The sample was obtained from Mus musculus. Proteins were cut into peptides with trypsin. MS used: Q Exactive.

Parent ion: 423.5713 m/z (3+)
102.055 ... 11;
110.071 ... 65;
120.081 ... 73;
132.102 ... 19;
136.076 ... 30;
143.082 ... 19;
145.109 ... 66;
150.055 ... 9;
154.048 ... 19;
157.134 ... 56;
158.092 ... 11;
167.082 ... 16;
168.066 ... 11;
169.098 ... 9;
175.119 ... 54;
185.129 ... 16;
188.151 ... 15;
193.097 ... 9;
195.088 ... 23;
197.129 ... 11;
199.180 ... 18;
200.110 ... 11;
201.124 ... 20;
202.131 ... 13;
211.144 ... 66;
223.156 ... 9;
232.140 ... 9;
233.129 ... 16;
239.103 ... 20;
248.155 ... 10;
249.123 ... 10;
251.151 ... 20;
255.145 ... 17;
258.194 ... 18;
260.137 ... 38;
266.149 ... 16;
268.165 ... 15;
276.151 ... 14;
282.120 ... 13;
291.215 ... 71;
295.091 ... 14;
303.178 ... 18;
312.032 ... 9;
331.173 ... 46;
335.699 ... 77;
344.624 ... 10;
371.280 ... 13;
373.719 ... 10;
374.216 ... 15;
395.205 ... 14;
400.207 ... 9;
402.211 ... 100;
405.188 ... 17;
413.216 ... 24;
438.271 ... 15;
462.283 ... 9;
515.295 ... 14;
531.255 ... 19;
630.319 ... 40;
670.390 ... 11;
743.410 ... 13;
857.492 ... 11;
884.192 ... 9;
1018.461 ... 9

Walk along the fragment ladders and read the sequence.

Precursor m/z 423.5713 at 3+ works out to 1267.692 Da neutral mass.

y ions, from the C-terminus, starting at water plus a proton (19.018):
y1 132.102: +113.084 = L/I
y3 276.151: +144.049 = possibly G + S (order not shown)
y4 413.216: +137.065 = H
From the final y ion to the full peptide (MH+): 855.48 = an unread stretch

The b series goes from the N-terminus, and its starting value is a proton (1.007):
b1 202.131: +201.124 = G with the terminal +144.10
b2 331.173: +129.042 = E
b3 402.211: +71.038 = A
b4 515.295: +113.084 = L/I
b5 630.319: +115.024 = D
b6 743.410: +113.091 = L/I

Across the two ladders, b 743.410 to the complement of y 413.216: 113.08 = L/I

Putting the steps together: (+144.10)-GEALDLLH[gap 144.049]L. This is not a full sequence. I and L are not distinguished.

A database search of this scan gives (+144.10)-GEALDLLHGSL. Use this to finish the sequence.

GS accounts for the 144.049 gap (calc. 144.053).
Peptide mass: 1267.689 Da (calculated).

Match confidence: firm, 99%
Peak assignments:
| m/z | ion |
|---|---|
| 132.102 | y1 |
| 276.151 | y3 |
| 413.216 | y4 |
| 202.131 | b1 |
| 331.173 | b2 |
| 402.211 | b3 |
| 515.295 | b4 |
| 630.319 | b5 |
| 743.410 | b6 |
| 201.124 | y2-H2O |
| 395.205 | y4-H2O |
| 303.178 | a2 |
| 374.216 | a3 |
| 282.120 | int(HGS) |
| 102.055 | immonium E |
| 110.071 | immonium H |
| 145.109 | tag ion |